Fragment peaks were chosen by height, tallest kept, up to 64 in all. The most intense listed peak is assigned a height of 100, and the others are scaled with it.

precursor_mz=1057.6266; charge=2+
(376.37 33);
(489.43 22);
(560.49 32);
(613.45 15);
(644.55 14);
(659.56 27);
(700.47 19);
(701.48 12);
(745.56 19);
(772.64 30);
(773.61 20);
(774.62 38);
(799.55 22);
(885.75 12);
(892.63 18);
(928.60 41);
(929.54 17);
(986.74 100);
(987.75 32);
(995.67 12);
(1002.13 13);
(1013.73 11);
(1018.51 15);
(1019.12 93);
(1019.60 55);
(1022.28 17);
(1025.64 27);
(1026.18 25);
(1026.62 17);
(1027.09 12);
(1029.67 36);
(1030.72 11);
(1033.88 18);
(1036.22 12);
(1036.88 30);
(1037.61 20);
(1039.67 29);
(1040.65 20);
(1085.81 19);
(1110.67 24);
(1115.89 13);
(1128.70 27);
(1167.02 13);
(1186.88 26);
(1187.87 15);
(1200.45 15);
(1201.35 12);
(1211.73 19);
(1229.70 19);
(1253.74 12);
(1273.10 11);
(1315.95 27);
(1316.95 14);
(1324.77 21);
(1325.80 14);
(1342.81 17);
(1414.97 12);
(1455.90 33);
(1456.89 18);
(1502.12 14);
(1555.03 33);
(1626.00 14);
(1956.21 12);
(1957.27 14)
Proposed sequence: (tmt)-GYYSVETVTLLVALK(tmt)
Assignment confidence: high
PTMs: a TMT 6/10/11-plex tag on the N-terminus and a TMT 6/10/11-plex tag on K15; Molecular formula: C94[13C]8H166N18[15N]2O27; Mass error: -2.5 ppm; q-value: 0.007; Order not shown by the fragments: G1-Y3
Peak assignments: y1 = 376.37, y2 = 489.43, y3 = 560.49, y4 = 659.56, y5 = 772.64, y6 = 885.75, y7 = 986.74, y8 = 1085.81, y9 = 1186.88, y10 = 1315.95, y11 = 1414.97, y12 = 1502.12, b3 = 613.45, b4 = 700.47, b5 = 799.55, b6 = 928.60, b7 = 1029.67, b8 = 1128.70, b9 = 1229.70, b10 = 1342.81, b11 = 1455.90, b12 = 1555.03, b13 = 1626.00, b8-H2O = 1110.67, b9-H2O = 1211.73, b10-H2O = 1324.77, b6 iso1 = 929.54, y7 iso1 = 987.75, b7 iso1 = 1030.72, y9 iso1 = 1187.87, y10 iso1 = 1316.95, b10-H2O iso1 = 1325.80, b11 iso1 = 1456.89

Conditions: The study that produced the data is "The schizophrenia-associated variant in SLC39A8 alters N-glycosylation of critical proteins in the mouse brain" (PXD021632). organism=Mus musculus. The study asks whether the schizophrenia-associated A391T variant of the manganese transporter SLC39A8 changes protein N-glycosylation in the brain, using homozygous knock-in mice compared with wild type. Cortex N-glycopeptides from several mice were enriched, TMT-labelled, pooled and fractionated by high-pH reversed phase. These runs are fractions of one multiplexed pool. Sample details: material: cerebral cortex; time: adult; extract: N-glycopeptides (HILIC and multi-lectin enrichment, PNGase F deglycosylated); fraction: 14. Protease used: trypsin. Precursors were fragmented using CID; instrument: Orbitrap Fusion Lumos. MS2 resolution: low (0.5 m/z tolerance).